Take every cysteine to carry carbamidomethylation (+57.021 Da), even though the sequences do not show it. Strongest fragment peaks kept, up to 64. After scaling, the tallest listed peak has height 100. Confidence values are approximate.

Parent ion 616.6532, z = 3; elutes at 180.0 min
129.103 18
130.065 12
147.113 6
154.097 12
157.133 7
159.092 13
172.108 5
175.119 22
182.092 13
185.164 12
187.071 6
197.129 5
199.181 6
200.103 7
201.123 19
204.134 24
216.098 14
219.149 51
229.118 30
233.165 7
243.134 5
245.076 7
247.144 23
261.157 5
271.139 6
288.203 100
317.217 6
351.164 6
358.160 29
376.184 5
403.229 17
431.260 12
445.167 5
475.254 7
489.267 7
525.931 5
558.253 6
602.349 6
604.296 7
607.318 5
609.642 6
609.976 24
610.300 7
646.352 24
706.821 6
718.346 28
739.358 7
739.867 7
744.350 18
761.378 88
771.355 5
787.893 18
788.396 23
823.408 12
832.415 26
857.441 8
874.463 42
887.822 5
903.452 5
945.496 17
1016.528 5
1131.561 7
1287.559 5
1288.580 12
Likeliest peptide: FVLDEIDAALDNTNIGK - very high
Elemental formula: C81H130N20O29 | Monoisotopic mass: 1846.9313 Da | Matched intensity: 45% | Bonds covered: 13 of 16 | Measured neutral mass: 1846.938 Da | Order not fixed by the main ion series: F1-V2, L3-D4, N12-T13
Annotation:
129.103 18 y1-H2O
130.065 12 ?
147.113 6 y1
154.097 12 ?
157.133 7 ?
159.092 13 ?
172.108 5 ?
175.119 22 ?
182.092 13 ?
185.164 12 ?
187.071 6 ?
197.129 5 ?
199.181 6 ?
200.103 7 ?
201.123 19 ?
204.134 24 y2
216.098 14 ?
219.149 51 a2
229.118 30 ?
233.165 7 ?
243.134 5 ?
245.076 7 ?
247.144 23 b2
261.157 5 ?
271.139 6 ?
288.203 100 ?
317.217 6 y3
351.164 6 ?
358.160 29 int(LDE)
376.184 5 ?
403.229 17 ?
431.260 12 y4
445.167 5 int(DNTN)
475.254 7 b4
489.267 7 ?
525.931 5 ?
558.253 6 ?
602.349 6 ?
604.296 7 b5
607.318 5 ?
609.642 6 ?
609.976 24 ?
610.300 7 ?
646.352 24 y6
706.821 6 ?
718.346 28 ?
739.358 7 ?
739.867 7 ?
744.350 18 y7-NH3
761.378 88 y7
771.355 5 ?
787.893 18 ?
788.396 23 ?
823.408 12 ?
832.415 26 b7
857.441 8 y8-NH3
874.463 42 y8
887.822 5 ?
903.452 5 b8
945.496 17 y9
1016.528 5 y10
1131.561 7 y11
1287.559 5 ?
1288.580 12 ?

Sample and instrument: The sample was taken from Homo sapiens. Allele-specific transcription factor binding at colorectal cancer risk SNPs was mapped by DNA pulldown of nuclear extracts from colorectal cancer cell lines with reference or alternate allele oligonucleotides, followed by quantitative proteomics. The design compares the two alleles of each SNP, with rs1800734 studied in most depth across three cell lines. Recorded for this sample: strain: LoVo. Fragmented using HCD.